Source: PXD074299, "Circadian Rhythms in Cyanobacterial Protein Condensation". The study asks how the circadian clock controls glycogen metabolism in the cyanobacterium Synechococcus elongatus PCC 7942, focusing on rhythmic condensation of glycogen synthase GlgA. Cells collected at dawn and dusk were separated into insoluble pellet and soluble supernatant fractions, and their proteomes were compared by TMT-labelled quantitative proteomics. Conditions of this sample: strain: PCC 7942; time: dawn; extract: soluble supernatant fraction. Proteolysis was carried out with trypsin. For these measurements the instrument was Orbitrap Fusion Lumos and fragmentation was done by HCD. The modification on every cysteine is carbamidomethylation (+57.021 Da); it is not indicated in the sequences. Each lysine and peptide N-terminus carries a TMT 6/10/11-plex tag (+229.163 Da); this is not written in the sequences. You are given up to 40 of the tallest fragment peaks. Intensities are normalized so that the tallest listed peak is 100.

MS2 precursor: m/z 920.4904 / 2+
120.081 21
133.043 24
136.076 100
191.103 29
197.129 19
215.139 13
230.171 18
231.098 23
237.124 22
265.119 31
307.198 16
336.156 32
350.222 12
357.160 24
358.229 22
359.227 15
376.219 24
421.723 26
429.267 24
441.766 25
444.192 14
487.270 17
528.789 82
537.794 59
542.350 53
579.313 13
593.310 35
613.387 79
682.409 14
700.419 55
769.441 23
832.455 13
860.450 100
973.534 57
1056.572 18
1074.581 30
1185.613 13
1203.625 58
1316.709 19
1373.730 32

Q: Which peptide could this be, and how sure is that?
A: QALASCLTELGLYTA
ID confidence: very strong, 99%
Alternatives: -

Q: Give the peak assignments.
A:
  191.103 y2
  358.229 b1
  429.267 b2
  542.350 b3
  613.387 b4
  700.419 b5
  860.450 b6
  973.534 b7
  1074.581 b8
  1203.625 b9
  1316.709 b10
  1373.730 b11
  336.156 y3-H2O
  682.409 b5-H2O
  1056.572 b8-H2O
  1185.613 b9-H2O
  832.455 a6
  197.129 internal LT-H2O
  215.139 internal LT
  231.098 internal TE
  237.124 internal YT-CO
  265.119 internal YT
  133.043 imm C(cam)
  136.076 imm Y
  230.171 cleaved tag

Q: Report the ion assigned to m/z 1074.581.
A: Assignment for m/z 1074.581: b8, i.e. the first 8 residues (QALASCLT), charge 1+.